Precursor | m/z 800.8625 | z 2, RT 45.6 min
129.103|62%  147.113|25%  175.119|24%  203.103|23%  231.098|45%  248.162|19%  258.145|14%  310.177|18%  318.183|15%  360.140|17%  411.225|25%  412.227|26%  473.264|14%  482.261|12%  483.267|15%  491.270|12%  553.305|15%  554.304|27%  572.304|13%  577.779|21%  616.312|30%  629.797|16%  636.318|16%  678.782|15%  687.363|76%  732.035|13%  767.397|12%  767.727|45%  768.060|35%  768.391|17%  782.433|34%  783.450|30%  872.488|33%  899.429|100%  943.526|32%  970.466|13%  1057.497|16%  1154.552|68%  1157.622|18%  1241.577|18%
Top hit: TEESPSAPDAPTC[+71.0371]PK - 0.70
Measured neutral mass: 1599.710 Da
Peak assignments: y1-H2O = 129.103, y1 = 147.113, a2 = 203.103, b2 = 231.098, b3 = 360.140, y11++ = 577.779, y5 = 616.312, y8 = 899.429, y9 = 970.466, y10 = 1057.497, y11 = 1154.552, y12 = 1241.577

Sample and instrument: The specimen is from Homo sapiens. Sample conditions: material: cells; extract: anti-Flag immunoprecipitation. Digestion of the proteins employed trypsin. Spectra were recorded on Q Exactive HF using HCD fragmentation.